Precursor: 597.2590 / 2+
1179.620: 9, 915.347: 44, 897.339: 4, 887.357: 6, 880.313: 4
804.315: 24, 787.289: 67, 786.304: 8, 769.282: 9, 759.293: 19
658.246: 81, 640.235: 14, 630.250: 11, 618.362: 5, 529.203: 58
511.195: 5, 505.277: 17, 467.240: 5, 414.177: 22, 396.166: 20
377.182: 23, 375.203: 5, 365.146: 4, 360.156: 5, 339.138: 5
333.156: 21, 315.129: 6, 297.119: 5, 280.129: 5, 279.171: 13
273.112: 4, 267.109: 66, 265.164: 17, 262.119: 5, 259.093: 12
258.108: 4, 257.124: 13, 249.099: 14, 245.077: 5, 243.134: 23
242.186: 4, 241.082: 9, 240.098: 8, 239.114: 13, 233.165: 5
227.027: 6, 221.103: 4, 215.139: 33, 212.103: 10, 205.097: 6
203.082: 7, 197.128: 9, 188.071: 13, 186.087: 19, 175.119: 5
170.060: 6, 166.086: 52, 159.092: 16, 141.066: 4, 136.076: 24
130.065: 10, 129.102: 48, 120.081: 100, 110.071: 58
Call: HEFDEEQLF
Certainty: 0.99
Mods: none
Molecular formula: C54H72N12O19
Precursor mass error: -0.2 ppm
Cleavages seen: 7 of 8
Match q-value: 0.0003
From protein: HLA class II histocompatibility antigen, DO alpha chain (HLA-DOA, P06340)
Species: Homo sapiens
Measured neutral mass: 1192.503 Da
Order not shown by the fragments: H1-E2
Peak annotations:
- immonium H, 110.071
- immonium F, 120.081
- y1, 166.086
- a2, 239.114
- int(EQ-H2O), 240.098
- int(EE-H2O), 241.082
- int(DE), 245.077
- b2-H2O, 249.099
- int(EQ), 258.108
- int(EE), 259.093
- b2, 267.109
- y2, 279.171
- b3-H2O, 396.166
- b3, 414.177
- b4-H2O, 511.195
- b4, 529.203
- a5, 630.250
- b5-H2O, 640.235
- b5, 658.246
- a6, 759.293
- b6-H2O, 769.282
- b6, 787.289
- a7, 887.357
- b7-H2O, 897.339
- b7, 915.347

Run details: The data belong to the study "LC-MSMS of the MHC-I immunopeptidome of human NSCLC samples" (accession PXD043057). The sample comes from Homo sapiens. The sample: material: lung tumor tissue; clinical group: non-small cell lung carcinoma; extract: MHC class I immunoprecipitation (W6/32), eluted peptides. No protease was used to prepare these peptides. Instrument: orbitrap.